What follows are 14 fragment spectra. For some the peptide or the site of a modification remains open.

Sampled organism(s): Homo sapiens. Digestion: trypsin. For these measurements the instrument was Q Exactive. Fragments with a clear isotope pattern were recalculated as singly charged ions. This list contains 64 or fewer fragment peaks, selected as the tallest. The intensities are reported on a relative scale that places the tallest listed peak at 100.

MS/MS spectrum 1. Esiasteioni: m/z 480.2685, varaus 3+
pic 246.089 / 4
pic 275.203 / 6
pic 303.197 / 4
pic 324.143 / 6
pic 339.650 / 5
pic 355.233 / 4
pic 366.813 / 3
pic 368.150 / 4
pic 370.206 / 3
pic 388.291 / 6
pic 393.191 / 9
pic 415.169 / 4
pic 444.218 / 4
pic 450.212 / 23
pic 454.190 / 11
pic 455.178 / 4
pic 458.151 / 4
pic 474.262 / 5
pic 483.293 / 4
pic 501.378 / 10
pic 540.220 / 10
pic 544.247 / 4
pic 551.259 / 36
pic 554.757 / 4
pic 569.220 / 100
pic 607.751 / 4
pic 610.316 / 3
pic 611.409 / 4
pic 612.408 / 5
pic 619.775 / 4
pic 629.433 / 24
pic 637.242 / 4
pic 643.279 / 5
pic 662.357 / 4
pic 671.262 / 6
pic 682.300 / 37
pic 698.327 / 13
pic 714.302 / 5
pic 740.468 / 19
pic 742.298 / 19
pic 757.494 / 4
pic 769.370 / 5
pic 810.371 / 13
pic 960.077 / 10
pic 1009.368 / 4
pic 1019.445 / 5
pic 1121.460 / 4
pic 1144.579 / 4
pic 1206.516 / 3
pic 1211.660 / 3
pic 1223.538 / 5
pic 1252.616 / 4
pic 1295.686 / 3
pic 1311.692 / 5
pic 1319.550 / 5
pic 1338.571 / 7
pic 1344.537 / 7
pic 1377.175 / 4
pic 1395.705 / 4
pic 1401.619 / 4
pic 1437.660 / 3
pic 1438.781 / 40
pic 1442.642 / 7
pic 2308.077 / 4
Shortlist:
1) QVEDD(-h2o)IQQLLKK [likely, 80%]
2) QVED(-h2o)DIQQLLKK [long shot, 5%]
The peaks do not settle the modification site.
Protein's organism: Homo sapiens; Observed mass: 1437.784 Da
Identified fragments (top candidate): 275.203 -> y2, 388.291 -> y3, 501.378 -> y4, 629.433 -> y5, 757.494 -> y6, 1211.660 -> y10, 569.220 -> b5, 682.300 -> b6, 810.371 -> b7, 612.408 -> y5-NH3, 740.468 -> y6-NH3, 454.190 -> b4-H2O, 455.178 -> b4-NH3, 474.262 -> p-H2O(3+), 1438.781 -> p, 355.233 -> QLL internal, 370.206 -> IQQ internal, 483.293 -> IQQL internal

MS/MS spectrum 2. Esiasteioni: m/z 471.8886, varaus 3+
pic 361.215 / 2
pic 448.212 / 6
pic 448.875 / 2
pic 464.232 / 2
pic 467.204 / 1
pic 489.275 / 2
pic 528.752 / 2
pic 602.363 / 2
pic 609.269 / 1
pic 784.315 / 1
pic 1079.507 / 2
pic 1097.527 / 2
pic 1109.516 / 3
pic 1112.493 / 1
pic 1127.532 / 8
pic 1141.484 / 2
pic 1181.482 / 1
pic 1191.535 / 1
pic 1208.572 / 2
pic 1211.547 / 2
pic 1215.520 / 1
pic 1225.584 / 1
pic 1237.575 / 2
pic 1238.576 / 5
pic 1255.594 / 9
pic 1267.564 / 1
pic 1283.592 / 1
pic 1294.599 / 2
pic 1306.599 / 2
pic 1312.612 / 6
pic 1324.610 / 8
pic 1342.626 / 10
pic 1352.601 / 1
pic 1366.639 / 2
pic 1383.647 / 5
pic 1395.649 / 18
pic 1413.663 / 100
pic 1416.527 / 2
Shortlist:
1) ASQAEISSLQSVR with a calcium ion in place of two protons (+37.947 Da); the site is not settled [very likely, 90%]
Protein's organism: Homo sapiens; Observed mass: 1412.644 Da
Identified fragments: 361.215 -> y3, 489.275 -> y4, 602.363 -> y5, 528.752 -> y9(2+), 1127.532 -> y10, 1255.594 -> y11, 1342.626 -> y12, 448.212 -> y12(3+), 1109.516 -> y10-H2O, 1237.575 -> y11-H2O, 1238.576 -> y11-NH3, 1324.610 -> y12-H2O, 1413.663 -> p

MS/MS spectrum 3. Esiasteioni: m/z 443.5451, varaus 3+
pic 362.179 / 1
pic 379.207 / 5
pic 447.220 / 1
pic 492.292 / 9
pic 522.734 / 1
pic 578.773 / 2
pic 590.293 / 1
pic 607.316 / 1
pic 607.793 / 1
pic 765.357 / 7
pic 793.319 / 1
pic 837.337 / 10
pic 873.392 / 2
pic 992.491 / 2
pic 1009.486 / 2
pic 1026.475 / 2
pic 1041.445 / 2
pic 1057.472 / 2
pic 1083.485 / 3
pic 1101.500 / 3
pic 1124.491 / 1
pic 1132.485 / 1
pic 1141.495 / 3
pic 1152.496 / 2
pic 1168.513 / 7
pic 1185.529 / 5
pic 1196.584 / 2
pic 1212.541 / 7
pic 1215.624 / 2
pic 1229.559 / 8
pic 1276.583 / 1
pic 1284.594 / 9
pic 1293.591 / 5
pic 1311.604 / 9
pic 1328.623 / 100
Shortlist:
1) VQQTVQDLFGR + a calcium ion in place of two protons (+37.947 Da) (site open) [toss-up, 40%]
Observed mass: 1327.613 Da
Identified fragments: 379.207 -> y3, 492.292 -> y4, 1101.500 -> y9, 1229.559 -> y10, 837.337 -> b7, 362.179 -> y3-NH3, 1083.485 -> y9-H2O, 1212.541 -> y10-NH3, 1328.623 -> p

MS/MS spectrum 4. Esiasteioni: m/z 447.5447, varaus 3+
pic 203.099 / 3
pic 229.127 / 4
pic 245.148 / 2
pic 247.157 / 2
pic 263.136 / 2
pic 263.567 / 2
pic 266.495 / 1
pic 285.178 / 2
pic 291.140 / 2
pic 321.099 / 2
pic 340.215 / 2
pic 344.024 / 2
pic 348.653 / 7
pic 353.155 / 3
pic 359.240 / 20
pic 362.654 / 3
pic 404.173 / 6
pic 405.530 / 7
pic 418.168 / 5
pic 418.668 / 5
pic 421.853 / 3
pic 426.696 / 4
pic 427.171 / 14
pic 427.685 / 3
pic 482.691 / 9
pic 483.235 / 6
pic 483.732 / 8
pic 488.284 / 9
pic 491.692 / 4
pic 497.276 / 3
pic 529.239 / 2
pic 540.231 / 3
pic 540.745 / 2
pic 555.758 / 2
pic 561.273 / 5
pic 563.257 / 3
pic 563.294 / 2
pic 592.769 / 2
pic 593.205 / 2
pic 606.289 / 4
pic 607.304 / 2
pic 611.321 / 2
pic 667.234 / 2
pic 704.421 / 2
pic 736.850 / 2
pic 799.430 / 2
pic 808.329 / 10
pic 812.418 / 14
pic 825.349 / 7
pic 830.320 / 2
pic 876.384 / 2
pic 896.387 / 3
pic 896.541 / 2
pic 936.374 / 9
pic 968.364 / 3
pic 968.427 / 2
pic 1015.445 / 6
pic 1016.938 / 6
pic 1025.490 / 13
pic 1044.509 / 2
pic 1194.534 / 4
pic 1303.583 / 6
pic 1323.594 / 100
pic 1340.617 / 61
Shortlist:
1) EWSGLLEELAR plus a calcium ion in place of two protons (+37.947 Da), site not determined [long shot, 30%]
Observed mass: 1339.612 Da
Identified fragments: 359.240 -> y3, 488.284 -> y4, 1025.490 -> y9, 606.289 -> y10(2+), 229.127 -> y2-NH3, 1194.534 -> y10-NH3, 1340.617 -> p

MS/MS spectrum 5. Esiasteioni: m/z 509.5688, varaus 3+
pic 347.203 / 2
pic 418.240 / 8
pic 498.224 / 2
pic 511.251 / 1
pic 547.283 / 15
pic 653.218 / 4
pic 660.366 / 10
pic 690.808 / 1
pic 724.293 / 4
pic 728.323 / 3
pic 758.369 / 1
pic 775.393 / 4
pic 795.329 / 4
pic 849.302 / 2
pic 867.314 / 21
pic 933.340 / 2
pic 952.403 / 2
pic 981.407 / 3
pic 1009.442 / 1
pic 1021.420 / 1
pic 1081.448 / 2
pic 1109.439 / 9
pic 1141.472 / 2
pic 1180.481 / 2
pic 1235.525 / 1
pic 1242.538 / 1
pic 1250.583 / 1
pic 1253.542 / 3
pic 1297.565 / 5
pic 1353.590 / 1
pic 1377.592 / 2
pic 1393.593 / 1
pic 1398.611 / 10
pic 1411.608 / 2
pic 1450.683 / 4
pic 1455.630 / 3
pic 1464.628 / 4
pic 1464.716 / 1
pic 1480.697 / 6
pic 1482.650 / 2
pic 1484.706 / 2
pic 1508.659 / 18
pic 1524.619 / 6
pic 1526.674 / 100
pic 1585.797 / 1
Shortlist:
1) AGTGVDNVDLEAATR + a potassium ion in place of a proton (+37.956 Da) (site open) [very likely, 90%]
Protein's organism: Homo sapiens; Observed mass: 1525.685 Da
Identified fragments: 347.203 -> y3, 418.240 -> y4, 547.283 -> y5, 660.366 -> y6, 775.393 -> y7, 1141.472 -> y10, 1297.565 -> y12, 1398.611 -> y13, 1455.630 -> y14, 728.323 -> y14(2+), 653.218 -> b7, 867.314 -> b9, 1109.439 -> b11, 1180.481 -> b12, 758.369 -> y7-NH3, 690.808 -> y13-H2O(2+), 849.302 -> b9-H2O, 1081.448 -> a11, 1526.674 -> p

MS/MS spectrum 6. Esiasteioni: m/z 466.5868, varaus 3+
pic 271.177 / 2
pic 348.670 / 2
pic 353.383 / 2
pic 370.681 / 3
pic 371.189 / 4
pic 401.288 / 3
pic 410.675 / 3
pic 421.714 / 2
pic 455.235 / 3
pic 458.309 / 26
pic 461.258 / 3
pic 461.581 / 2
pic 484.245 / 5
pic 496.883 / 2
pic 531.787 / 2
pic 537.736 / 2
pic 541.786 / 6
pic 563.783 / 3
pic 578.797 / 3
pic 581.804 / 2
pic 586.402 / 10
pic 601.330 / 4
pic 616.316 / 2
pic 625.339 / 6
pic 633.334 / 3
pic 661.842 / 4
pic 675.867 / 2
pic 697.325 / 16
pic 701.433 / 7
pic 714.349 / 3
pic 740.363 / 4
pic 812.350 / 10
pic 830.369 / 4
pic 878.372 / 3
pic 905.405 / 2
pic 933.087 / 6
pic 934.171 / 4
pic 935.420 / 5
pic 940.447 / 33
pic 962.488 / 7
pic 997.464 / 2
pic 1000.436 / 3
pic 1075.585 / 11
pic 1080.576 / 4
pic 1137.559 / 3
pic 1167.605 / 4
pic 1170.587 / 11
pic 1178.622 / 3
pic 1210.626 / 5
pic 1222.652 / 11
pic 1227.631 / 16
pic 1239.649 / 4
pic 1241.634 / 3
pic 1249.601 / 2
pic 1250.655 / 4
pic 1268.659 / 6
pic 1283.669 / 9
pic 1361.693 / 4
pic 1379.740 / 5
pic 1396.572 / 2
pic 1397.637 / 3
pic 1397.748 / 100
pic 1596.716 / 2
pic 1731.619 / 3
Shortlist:
1) GLFIIDDKGILR + a calcium ion in place of two protons (+37.947 Da) (site open) [very likely, 90%]
Observed mass: 1396.739 Da
Identified fragments: 401.288 -> y3, 458.309 -> y4, 586.402 -> y5, 701.433 -> y6, 484.245 -> y8(2+), 1080.576 -> y9, 1227.631 -> y10, 697.325 -> b6, 812.350 -> b7, 940.447 -> b8, 997.464 -> b9, 271.177 -> y2-NH3, 531.787 -> y9-H2O(2+), 1210.626 -> y10-NH3, 1397.748 -> p

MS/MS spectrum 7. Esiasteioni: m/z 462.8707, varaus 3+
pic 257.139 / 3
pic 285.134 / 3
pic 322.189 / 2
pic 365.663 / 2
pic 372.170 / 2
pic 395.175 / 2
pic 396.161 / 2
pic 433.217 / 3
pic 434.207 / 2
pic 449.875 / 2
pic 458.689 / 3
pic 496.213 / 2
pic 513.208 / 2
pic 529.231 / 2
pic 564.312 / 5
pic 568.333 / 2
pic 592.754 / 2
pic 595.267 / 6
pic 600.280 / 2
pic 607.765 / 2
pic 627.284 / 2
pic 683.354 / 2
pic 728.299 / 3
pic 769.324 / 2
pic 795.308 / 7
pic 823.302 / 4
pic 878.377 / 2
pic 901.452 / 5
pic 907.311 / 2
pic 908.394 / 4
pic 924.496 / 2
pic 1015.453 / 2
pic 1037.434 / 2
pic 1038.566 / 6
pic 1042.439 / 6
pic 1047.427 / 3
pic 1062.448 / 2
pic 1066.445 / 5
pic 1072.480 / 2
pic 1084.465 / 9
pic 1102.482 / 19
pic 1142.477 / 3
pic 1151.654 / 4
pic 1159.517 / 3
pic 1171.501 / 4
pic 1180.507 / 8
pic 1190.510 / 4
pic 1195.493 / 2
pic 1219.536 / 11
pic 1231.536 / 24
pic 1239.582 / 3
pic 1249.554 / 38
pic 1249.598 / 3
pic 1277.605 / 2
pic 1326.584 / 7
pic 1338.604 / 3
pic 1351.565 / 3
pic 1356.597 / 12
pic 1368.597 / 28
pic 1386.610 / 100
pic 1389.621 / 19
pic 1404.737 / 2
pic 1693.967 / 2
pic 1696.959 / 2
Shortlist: no peptide assigned
Observed mass: 1385.590 Da

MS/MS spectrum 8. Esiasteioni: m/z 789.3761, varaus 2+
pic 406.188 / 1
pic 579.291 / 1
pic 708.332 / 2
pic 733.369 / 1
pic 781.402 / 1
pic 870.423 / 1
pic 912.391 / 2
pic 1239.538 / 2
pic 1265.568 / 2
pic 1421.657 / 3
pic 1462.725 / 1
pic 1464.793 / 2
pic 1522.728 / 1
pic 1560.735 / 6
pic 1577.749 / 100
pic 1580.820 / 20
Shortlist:
1) GVGVEHEHLVDC(cam)AR [very likely, 90%]
Formula: C65H104N22O22S; Matched intensity: 76%; Protein's organism: Homo sapiens; Observed mass: 1576.738 Da; Peptide ends: one end was not made by the enzyme
Identified fragments: 406.188 -> y3, 733.369 -> y6, 870.423 -> y7, 1265.568 -> y10, 1421.657 -> y12, 579.291 -> b6, 708.332 -> b7, 1577.749 -> p

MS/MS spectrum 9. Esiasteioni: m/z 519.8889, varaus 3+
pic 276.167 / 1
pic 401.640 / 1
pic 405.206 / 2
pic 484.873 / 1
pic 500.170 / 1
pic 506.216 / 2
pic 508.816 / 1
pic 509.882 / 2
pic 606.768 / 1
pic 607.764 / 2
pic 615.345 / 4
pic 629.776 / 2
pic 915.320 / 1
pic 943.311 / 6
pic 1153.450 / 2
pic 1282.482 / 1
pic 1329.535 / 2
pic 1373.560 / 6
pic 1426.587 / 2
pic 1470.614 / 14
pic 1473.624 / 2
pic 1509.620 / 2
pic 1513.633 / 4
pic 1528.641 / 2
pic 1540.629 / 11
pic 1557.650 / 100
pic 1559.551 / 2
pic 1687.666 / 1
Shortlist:
1) SPDFTNENPLETR, carrying a calcium ion in place of two protons (+37.947 Da) at an undetermined site [very likely, 90%]
Protein's organism: Homo sapiens; Observed mass: 1556.645 Da
Identified fragments: 276.167 -> y2, 405.206 -> y3, 615.345 -> y5, 629.776 -> y10(2+), 1373.560 -> y11, 1470.614 -> y12, 943.311 -> b8, 1153.450 -> b10, 1282.482 -> b11, 915.320 -> a8, 1557.650 -> p

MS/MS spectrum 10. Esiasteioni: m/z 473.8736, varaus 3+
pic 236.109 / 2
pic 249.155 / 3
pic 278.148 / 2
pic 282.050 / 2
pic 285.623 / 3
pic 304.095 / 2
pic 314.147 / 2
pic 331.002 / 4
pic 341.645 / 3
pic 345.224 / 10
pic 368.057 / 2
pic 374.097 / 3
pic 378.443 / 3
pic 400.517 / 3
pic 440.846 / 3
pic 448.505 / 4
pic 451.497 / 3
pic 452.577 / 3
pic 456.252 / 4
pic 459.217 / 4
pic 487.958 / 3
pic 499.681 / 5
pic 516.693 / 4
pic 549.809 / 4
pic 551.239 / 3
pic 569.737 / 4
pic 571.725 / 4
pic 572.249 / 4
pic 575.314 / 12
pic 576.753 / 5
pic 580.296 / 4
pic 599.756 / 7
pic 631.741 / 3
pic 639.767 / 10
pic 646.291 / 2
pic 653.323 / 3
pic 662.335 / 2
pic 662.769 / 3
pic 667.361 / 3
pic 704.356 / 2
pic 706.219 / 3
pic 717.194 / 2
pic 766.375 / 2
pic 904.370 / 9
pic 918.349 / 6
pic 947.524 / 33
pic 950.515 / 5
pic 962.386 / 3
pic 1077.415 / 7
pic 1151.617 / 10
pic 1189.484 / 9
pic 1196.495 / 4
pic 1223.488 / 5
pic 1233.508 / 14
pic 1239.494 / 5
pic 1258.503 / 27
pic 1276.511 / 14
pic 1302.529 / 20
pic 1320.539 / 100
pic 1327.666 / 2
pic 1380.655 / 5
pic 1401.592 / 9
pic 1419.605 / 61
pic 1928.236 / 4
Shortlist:
1) VSGVDGYETEGIR + a calcium ion in place of two protons (+37.947 Da) (site open) [very likely, 90%]
Protein's organism: Homo sapiens; Observed mass: 1418.599 Da
Identified fragments: 345.224 -> y3, 575.314 -> y5, 962.386 -> y8, 1077.415 -> y9, 1233.508 -> y11, 1320.539 -> y12, 456.252 -> y4-H2O, 1302.529 -> y12-H2O, 1419.605 -> p

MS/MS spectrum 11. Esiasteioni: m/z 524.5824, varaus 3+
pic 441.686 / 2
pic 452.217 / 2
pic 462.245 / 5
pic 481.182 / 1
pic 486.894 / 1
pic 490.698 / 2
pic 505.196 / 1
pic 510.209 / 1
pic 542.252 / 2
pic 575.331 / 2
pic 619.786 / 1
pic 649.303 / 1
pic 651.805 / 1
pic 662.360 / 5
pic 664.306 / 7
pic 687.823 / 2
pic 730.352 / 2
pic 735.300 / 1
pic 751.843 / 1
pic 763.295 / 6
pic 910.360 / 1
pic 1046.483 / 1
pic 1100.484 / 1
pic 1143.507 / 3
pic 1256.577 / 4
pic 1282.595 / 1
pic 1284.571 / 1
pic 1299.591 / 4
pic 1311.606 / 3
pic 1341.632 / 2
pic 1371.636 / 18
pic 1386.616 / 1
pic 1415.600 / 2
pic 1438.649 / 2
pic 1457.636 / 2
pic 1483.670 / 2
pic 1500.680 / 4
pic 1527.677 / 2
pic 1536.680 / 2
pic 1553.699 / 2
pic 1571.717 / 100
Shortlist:
1) AEAGVPAEFSIWTR with a potassium ion in place of a proton (+37.956 Da) (unlocalised) [toss-up, 40%]
Observed mass: 1570.725 Da
Identified fragments: 462.245 -> y3, 575.331 -> y4, 662.360 -> y5, 1371.636 -> y12, 1500.680 -> y13, 763.295 -> b8, 910.360 -> b9, 1282.595 -> y11-H2O, 1483.670 -> y13-NH3, 735.300 -> a8, 1571.717 -> p

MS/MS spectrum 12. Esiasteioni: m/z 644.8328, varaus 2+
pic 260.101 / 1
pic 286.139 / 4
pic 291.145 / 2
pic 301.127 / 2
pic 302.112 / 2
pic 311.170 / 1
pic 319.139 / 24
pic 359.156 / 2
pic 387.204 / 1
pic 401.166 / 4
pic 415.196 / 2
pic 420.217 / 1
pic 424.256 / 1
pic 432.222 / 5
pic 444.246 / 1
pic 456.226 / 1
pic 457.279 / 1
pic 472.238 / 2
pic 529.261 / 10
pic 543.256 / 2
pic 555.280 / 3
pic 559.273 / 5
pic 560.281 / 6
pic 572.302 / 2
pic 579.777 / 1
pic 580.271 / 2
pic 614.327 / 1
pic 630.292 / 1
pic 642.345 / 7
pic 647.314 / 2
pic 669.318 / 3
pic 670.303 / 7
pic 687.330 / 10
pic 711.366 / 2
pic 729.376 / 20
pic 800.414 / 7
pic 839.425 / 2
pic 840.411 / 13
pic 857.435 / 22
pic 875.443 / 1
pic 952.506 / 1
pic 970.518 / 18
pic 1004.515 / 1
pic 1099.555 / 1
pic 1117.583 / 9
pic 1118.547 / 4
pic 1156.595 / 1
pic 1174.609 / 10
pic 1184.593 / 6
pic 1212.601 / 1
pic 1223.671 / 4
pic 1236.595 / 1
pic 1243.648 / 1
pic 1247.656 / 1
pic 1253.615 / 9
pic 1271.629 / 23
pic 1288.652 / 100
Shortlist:
1) NFGLIASFLER with a sodium ion in place of a proton (+21.982 Da) (unlocalised) [long shot, 20%]
2) NGFLIASFLER + a sodium ion in place of a proton (+21.982 Da) (site open) [long shot, 5%]
The order of two neighbouring residues is in doubt.
Observed mass: 1287.651 Da
Identified fragments (top candidate): 857.435 -> y7, 970.518 -> y8, 1174.609 -> y10, 319.139 -> b3, 432.222 -> b4, 839.425 -> y7-H2O, 840.411 -> y7-NH3, 420.217 -> y7-H2O(2+), 952.506 -> y8-H2O, 1156.595 -> y10-H2O, 301.127 -> b3-H2O, 302.112 -> b3-NH3, 415.196 -> b4-NH3, 291.145 -> a3, 1288.652 -> p

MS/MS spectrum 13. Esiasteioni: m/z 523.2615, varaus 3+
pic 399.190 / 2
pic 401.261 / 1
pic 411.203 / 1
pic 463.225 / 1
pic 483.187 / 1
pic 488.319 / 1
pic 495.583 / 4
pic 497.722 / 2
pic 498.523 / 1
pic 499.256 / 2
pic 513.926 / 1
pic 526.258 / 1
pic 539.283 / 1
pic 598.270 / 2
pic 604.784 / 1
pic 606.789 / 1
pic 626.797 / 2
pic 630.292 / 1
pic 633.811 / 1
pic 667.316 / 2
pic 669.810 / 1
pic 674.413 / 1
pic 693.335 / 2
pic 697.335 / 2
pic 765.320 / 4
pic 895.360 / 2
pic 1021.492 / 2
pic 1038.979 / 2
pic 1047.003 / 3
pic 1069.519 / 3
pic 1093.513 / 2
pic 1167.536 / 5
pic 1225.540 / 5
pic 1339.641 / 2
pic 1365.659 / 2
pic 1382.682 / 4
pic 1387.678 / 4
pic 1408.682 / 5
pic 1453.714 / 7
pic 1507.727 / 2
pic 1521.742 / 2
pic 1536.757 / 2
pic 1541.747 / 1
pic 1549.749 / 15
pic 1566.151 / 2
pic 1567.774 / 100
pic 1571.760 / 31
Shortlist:
1) NLRDIDEVSSLLR + a calcium ion in place of two protons (+37.947 Da) (site open) [toss-up, 40%]
Observed mass: 1566.763 Da
Identified fragments: 488.319 -> y4, 674.413 -> y6, 1069.519 -> y9, 765.320 -> b6, 697.335 -> b12(2+), 526.258 -> y9-H2O(2+), 1567.774 -> p

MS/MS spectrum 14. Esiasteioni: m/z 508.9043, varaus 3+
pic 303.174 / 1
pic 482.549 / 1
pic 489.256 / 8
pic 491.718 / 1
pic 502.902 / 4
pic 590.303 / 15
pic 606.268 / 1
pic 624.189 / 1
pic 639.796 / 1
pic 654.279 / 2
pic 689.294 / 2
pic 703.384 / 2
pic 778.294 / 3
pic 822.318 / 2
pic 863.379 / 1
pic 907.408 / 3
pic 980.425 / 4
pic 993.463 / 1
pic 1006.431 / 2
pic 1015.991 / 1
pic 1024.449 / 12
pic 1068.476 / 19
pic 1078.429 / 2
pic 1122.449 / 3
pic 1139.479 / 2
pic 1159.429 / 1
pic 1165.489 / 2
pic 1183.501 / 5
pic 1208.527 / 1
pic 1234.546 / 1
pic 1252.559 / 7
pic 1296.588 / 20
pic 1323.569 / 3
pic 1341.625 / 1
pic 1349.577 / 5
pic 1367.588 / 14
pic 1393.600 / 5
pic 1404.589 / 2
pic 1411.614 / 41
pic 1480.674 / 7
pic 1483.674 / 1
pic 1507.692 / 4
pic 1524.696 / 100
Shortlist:
1) LDIDPETITWQR + a calcium ion in place of two protons (+37.947 Da) (site open) [very likely, 90%]
Protein's organism: Homo sapiens; Observed mass: 1523.691 Da
Identified fragments: 303.174 -> y2, 489.256 -> y3, 590.303 -> y4, 703.384 -> y5, 1068.476 -> y8, 1183.501 -> y9, 1296.588 -> y10, 1411.614 -> y11, 822.318 -> b7, 1165.489 -> y9-H2O, 639.796 -> y10-H2O(2+), 1393.600 -> y11-H2O, 502.902 -> p-H2O(3+), 1524.696 -> p